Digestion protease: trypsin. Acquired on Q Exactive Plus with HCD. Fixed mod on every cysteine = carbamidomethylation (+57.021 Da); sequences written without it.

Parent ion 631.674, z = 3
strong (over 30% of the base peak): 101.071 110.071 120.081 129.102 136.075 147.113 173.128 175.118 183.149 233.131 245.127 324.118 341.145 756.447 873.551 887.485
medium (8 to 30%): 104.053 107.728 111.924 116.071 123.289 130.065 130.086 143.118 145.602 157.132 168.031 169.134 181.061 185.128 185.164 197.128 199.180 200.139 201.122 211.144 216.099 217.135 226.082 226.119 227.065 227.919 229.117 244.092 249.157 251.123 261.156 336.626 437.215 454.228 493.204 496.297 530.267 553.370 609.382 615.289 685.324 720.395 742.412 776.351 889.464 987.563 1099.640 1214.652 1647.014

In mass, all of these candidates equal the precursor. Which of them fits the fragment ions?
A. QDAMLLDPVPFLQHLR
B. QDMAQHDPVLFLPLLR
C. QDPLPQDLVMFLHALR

C
Matching the b and y ions to the spectrum gives 2 for A, 2 for B and 10 for C.

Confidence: 0.99
Peak labels: {"101.071": "a1", "104.053": "imm(M)", "110.071": "imm(H)", "120.081": "imm(F)", "157.132": "int AL-CO", "175.118": "y1", "183.149": "int PL-CO", "185.128": "int AL", "201.122": "int DL-CO", "211.144": "int PL", "216.099": "a2", "226.082": "b2-H2O", "226.119": "int PQ", "227.065": "b2-NH3", "229.117": "int DL", "244.092": "b2", "324.118": "b3-NH3", "341.145": "b3", "454.228": "b4", "496.297": "y4", "609.382": "y5", "720.395": "y12^2+", "756.447": "y6", "776.351": "b7-H2O", "887.485": "y7", "1099.640": "y9"}